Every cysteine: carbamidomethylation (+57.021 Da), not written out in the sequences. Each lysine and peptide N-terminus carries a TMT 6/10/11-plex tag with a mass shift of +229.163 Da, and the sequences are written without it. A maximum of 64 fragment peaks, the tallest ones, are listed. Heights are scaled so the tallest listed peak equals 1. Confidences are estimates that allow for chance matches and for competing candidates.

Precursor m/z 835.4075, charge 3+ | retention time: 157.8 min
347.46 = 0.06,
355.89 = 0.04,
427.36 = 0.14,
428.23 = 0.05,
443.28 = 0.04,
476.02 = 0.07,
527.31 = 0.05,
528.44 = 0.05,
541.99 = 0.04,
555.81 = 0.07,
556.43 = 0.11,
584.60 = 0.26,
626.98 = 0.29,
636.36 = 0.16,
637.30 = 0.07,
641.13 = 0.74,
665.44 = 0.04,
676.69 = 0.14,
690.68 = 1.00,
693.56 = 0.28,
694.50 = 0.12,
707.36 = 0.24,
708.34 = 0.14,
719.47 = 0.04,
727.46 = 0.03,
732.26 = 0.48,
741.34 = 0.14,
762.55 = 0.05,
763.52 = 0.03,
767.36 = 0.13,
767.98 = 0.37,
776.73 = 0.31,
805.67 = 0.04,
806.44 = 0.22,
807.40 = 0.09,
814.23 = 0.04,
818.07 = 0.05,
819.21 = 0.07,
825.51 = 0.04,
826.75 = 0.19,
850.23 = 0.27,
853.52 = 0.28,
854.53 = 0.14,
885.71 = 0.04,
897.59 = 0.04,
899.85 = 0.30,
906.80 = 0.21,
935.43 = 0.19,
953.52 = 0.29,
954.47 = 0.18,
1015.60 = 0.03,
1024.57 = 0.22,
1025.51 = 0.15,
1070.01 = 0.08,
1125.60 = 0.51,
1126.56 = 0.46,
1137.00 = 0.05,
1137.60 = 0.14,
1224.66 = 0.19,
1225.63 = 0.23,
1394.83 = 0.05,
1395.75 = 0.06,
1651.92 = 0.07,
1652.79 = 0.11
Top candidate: VNIHCPCGLVTAFVACEDGR
Match probability: 99%
Modifications: only the fixed ones
Chemical formula: C103[13C]4H171N30[15N]O32S3
Calculated monoisotopic mass: 2503.1973 Da
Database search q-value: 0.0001
Observed mass: 2503.201 Da
Matched peaks:
347.46 = 0.06 [b4^2],
355.89 = 0.04 [n/a],
427.36 = 0.14 [b5^2],
428.23 = 0.05 [n/a],
443.28 = 0.04 [b2],
476.02 = 0.07 [b6^2],
527.31 = 0.05 [n/a],
528.44 = 0.05 [a3],
541.99 = 0.04 [n/a],
555.81 = 0.07 [b7^2],
556.43 = 0.11 [b3],
584.60 = 0.26 [b8^2],
626.98 = 0.29 [n/a],
636.36 = 0.16 [y5],
637.30 = 0.07 [y5 isotope],
641.13 = 0.74 [b9^2],
665.44 = 0.04 [a4],
676.69 = 0.14 [n/a],
690.68 = 1.00 [b10^2],
693.56 = 0.28 [b4],
694.50 = 0.12 [b4 isotope],
707.36 = 0.24 [y6],
708.34 = 0.14 [y6 isotope],
719.47 = 0.04 [n/a],
727.46 = 0.03 [n/a],
732.26 = 0.48 [b11-H2O^2],
741.34 = 0.14 [b11^2],
762.55 = 0.05 [n/a],
763.52 = 0.03 [n/a],
767.36 = 0.13 [n/a],
767.98 = 0.37 [n/a],
776.73 = 0.31 [b12^2],
805.67 = 0.04 [n/a],
806.44 = 0.22 [y7],
807.40 = 0.09 [y7 isotope],
814.23 = 0.04 [n/a],
818.07 = 0.05 [n/a],
819.21 = 0.07 [n/a],
825.51 = 0.04 [a5],
826.75 = 0.19 [y15^2],
850.23 = 0.27 [b13^2],
853.52 = 0.28 [b5],
854.53 = 0.14 [b5 isotope],
885.71 = 0.04 [n/a],
897.59 = 0.04 [y16-H2O^2],
899.85 = 0.30 [b14^2],
906.80 = 0.21 [y16^2],
935.43 = 0.19 [b15^2 or y8-H2O],
953.52 = 0.29 [y8],
954.47 = 0.18 [y8 isotope],
1015.60 = 0.03 [n/a],
1024.57 = 0.22 [y9],
1025.51 = 0.15 [y9 isotope],
1070.01 = 0.08 [n/a],
1125.60 = 0.51 [y10],
1126.56 = 0.46 [y10 isotope],
1137.00 = 0.05 [b18^2],
1137.60 = 0.14 [n/a],
1224.66 = 0.19 [y11],
1225.63 = 0.23 [n/a],
1394.83 = 0.05 [y13],
1395.75 = 0.06 [n/a],
1651.92 = 0.07 [y15],
1652.79 = 0.11 [n/a]

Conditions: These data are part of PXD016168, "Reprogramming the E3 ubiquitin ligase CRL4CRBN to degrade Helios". The sample analysed here came from Homo sapiens. The protease here was trypsin. Instrument = Orbitrap Fusion Lumos; fragmentation = CID. Expect fragment mass errors of up to 0.5 m/z.